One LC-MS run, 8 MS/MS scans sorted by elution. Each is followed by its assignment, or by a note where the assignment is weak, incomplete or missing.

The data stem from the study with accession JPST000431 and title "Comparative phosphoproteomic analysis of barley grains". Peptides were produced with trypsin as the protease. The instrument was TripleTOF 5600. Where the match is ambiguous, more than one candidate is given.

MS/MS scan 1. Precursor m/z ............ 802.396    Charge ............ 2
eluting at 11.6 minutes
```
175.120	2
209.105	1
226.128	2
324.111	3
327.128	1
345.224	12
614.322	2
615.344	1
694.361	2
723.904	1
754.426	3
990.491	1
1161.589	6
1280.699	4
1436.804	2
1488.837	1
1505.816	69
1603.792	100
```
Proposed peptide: S(+79.97)RPIEEVVPGDGIR, 0.90
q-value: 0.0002; Observed mass: 1602.777 Da
Interpreted peaks:
ion	m/z
y1	175.120
b2-H3PO4	226.128
b2	324.111
y3	345.224
y6	614.322
b6-H3PO4	694.361
b8	990.491
b11-H3PO4	1161.589
y12	1280.699
y13	1436.804
p	1603.792

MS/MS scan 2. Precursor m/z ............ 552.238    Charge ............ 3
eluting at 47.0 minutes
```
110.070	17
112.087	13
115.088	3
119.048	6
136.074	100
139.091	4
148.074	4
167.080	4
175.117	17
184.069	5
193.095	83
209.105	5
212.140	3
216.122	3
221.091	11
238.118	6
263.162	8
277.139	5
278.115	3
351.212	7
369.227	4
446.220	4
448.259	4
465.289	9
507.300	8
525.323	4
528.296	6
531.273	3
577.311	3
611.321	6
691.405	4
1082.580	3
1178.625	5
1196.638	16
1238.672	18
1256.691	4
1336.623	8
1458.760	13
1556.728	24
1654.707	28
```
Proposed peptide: GYGGS(+79.97)PAHRS(+79.97)PPRR, 0.90
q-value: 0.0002; Observed mass: 1653.692 Da
Interpreted peaks:
ion	m/z
H immonium	110.070
R-NH3 immonium	112.087
Y immonium	136.074
y1	175.117
a2	193.095
b2	221.091
y4(2+)	263.162
b3	278.115
int(PPR)	351.212
y4	525.323
y9-H3PO4(2+)	528.296
y12-H3PO4	1336.623

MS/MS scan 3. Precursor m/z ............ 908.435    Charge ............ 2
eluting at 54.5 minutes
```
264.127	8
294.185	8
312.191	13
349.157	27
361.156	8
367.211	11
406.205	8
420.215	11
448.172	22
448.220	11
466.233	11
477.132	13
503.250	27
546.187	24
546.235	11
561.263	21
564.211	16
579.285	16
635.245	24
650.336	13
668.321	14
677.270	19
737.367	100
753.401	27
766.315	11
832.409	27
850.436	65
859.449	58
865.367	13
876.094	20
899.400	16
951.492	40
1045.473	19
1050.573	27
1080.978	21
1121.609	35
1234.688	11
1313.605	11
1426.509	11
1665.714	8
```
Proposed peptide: (+42.01)-TS(+79.97)PSSLAVTLPHPSSGR, 0.85; or (+42.01)-T(+79.97)SPSSLAVTLPHPSSGR, 0.10
The peaks do not settle the modification site.
Observed mass: 1814.855 Da
Interpreted peaks under the best match:
ion	m/z
int(TLP)	312.191
y4	406.205
b4-H2O	477.132
y5	503.250
b7-H3PO4	668.321
y7	737.367
y15(2+)	753.401
b7	766.315
y8	850.436
p-H3PO4(2+)	859.449
b8	865.367
y9	951.492
y10	1050.573
y11	1121.609
y12	1234.688
b12	1313.605

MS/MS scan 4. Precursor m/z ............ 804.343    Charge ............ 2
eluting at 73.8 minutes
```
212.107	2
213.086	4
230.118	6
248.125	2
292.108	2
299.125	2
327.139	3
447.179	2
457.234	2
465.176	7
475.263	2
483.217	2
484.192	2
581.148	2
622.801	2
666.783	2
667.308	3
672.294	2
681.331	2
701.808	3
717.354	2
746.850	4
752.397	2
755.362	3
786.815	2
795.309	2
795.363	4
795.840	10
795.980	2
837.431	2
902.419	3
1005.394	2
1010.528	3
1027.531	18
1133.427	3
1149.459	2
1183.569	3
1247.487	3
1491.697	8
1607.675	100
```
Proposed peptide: DPNSS(+79.97)PGRGGQGGIGTA, 0.70; or DPNS(+79.97)SPGRGGQGGIGTA, 0.30
The peaks do not settle the modification site.
Observed mass: 1606.671 Da
Interpreted peaks under the best match:
ion	m/z
b2	213.086
y3	248.125
y6-H2O	457.234
y9	717.354
p-H3PO4(2+)	755.362
p-NH3(2+)	795.840
b10	1005.394
y12	1027.531
b11	1133.427
y14-H3PO4	1183.569
b13	1247.487
p	1607.675

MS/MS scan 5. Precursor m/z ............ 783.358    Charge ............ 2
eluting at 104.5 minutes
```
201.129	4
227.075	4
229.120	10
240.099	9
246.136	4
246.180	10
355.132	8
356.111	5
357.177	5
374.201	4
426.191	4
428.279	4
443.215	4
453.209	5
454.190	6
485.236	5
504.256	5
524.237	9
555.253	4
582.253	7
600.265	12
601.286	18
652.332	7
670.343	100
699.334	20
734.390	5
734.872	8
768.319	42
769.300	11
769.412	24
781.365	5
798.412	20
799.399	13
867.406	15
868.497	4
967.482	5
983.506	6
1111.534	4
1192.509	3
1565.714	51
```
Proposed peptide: VEQQDVVPS(+79.97)EEVK, 0.99
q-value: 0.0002; Observed mass: 1564.701 Da
Interpreted peaks:
ion	m/z
b2	229.120
y2	246.180
b3	357.177
b4	485.236
b5-H2O	582.253
b5	600.265
y6-H3PO4	670.343
b6	699.334
y6	768.319
y7-H3PO4	769.412
b7-NH3	781.365
b7	798.412
y9-H3PO4	983.506
y10-NH3	1192.509
p	1565.714

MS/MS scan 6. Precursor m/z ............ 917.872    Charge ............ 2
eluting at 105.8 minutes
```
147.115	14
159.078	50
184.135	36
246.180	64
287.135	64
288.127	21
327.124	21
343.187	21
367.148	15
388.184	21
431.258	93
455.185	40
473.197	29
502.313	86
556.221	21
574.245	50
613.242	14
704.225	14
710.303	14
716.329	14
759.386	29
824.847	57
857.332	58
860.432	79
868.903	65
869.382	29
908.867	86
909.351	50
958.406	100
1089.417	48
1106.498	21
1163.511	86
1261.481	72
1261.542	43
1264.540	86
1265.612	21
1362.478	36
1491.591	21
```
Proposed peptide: DATGQTGDMTGS(+79.97)MAGQVK, 0.98
Observed mass: 1833.729 Da
Interpreted peaks:
ion	m/z
y1	147.115
a2	159.078
y2	246.180
int(TGQ)	287.135
b4-H2O	327.124
int(TGQT)	388.184
y4	431.258
b5-H2O	455.185
b5	473.197
b6	574.245
y8-H3PO4	759.386
y16(2+)	824.847
y9-H3PO4	860.432
p-H2O(2+)	908.867
p-NH3(2+)	909.351
y9	958.406
y11-H3PO4	1106.498
y12-H3PO4	1163.511
y12	1261.481
b16-H3PO4	1491.591

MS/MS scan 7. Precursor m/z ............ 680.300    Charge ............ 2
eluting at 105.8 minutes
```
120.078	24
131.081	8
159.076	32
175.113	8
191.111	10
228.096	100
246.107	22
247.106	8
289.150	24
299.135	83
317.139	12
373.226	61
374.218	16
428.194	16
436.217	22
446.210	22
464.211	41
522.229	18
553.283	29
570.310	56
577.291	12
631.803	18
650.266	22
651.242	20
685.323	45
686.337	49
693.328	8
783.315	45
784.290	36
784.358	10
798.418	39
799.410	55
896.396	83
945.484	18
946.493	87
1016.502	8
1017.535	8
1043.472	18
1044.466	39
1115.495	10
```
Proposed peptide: TGSAFIDQS(+79.97)PTR, 0.95
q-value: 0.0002; Observed mass: 1358.585 Da
Interpreted peaks:
ion	m/z
F immonium	120.078
a2	131.081
b2	159.076
b3-H2O	228.096
b3	246.107
b4-H2O	299.135
y3	373.226
a5	436.217
b5-H2O	446.210
b5	464.211
y8(2+)	522.229
y5-H3PO4	570.310
b6	577.291
y5-H2O	650.266
y5-NH3	651.242
y6-H3PO4	685.323
y6	783.315
y7-H3PO4	798.418
y7	896.396
y8-H3PO4	945.484
y9-H3PO4	1016.502
y8	1043.472

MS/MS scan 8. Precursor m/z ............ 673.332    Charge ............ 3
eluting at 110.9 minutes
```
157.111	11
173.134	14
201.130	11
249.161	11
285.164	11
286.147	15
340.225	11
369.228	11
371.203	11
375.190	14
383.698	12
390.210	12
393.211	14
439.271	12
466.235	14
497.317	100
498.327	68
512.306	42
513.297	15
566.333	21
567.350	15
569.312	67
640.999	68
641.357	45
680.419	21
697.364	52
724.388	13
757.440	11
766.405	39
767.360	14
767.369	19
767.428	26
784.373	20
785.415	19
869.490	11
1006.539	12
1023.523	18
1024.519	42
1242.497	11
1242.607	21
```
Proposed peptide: RQNLGQSLGDGDIS(+79.97)PPRK, 0.80; or RQNLGQS(+79.97)LGDGDISPPRK, 0.10
The peaks do not settle the modification site.
Observed mass: 2016.974 Da
Interpreted peaks under the best match:
ion	m/z
y4(2+)	249.161
b2	285.164
b7-H2O(2+)	383.698
y4	497.317
y5-H3PO4	566.333
b5	569.312
b6	697.364
b7-H2O	766.405
b7-NH3	767.369
y10-H3PO4	1023.523